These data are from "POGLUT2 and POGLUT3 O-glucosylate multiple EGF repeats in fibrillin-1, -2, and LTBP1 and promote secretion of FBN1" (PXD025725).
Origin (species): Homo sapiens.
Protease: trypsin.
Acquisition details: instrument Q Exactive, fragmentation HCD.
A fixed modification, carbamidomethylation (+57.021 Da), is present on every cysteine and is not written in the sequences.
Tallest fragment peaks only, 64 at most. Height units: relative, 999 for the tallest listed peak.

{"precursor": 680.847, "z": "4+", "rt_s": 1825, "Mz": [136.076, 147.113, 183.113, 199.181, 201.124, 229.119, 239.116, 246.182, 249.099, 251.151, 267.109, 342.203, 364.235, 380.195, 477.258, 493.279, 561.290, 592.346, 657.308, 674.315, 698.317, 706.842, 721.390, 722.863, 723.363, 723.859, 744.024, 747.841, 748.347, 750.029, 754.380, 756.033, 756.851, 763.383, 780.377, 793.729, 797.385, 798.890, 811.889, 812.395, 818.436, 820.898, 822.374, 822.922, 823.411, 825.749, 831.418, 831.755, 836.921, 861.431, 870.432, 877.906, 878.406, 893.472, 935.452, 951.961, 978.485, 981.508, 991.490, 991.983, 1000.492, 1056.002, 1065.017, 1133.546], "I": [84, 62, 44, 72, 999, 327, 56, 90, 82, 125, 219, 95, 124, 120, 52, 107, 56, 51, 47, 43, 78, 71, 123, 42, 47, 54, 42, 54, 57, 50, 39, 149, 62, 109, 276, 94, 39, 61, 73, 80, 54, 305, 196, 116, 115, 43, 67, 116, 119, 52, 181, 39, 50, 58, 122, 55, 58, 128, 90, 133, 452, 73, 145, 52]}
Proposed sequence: not identified
Precursor neutral mass: 2719.359 Da